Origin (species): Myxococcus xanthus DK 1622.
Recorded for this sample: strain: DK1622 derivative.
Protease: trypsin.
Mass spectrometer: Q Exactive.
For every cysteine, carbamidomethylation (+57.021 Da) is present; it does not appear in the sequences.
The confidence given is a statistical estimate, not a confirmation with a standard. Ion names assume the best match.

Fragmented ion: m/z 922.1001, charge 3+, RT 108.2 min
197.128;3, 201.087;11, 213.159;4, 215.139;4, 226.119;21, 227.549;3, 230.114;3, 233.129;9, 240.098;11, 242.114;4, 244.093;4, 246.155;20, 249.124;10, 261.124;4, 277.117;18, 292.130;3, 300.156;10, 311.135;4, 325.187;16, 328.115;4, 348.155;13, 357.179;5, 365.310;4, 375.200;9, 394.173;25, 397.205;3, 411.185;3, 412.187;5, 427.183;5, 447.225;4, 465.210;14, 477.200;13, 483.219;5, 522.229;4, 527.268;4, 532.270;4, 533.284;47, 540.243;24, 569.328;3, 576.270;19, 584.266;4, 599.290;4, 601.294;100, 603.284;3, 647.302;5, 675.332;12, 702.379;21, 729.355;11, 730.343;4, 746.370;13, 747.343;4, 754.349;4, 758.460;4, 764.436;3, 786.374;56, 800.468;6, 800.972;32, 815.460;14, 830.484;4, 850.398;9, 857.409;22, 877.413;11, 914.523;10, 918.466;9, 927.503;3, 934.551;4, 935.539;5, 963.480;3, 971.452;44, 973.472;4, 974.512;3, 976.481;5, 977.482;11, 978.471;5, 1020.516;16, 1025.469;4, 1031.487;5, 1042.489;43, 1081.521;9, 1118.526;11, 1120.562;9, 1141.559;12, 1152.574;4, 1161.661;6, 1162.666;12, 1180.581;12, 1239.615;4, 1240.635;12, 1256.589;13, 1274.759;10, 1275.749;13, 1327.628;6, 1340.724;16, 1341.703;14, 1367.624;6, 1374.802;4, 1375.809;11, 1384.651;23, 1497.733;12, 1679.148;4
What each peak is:
EA internal	201.087
QP internal	226.119
GAD internal	244.093
y2	246.155
a2	249.124
b2	277.117
AEV internal	300.156
b3	348.155
LGAD internal	357.179
y3	375.200
PEEA internal	427.183
b4	477.200
b5	576.270
y5-NH3	584.266
y5	601.294
b6	675.332
y6	729.355
b7	746.370
y7	786.374
y8	857.409
b8	877.413
y9	971.452
b9	978.471
y10-NH3	1025.469
b10-H2O	1031.487
y10	1042.489
b11-H2O	1118.526
y11	1141.559
y12	1256.589
y13	1327.628
y14-NH3	1367.624
y14	1384.651
y15	1497.733
Candidate: FEAEVVAMTASMLGADVANAGQPEEAR (firm, 99%)
PTMs: none
Molecular formula: C116H186N32O42S2
Precursor mass error: -2.1 ppm
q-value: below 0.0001
Taxon: Myxococcus xanthus
Order not shown by the fragments: F1-E2, A10-M12, P23-E24, A26-R27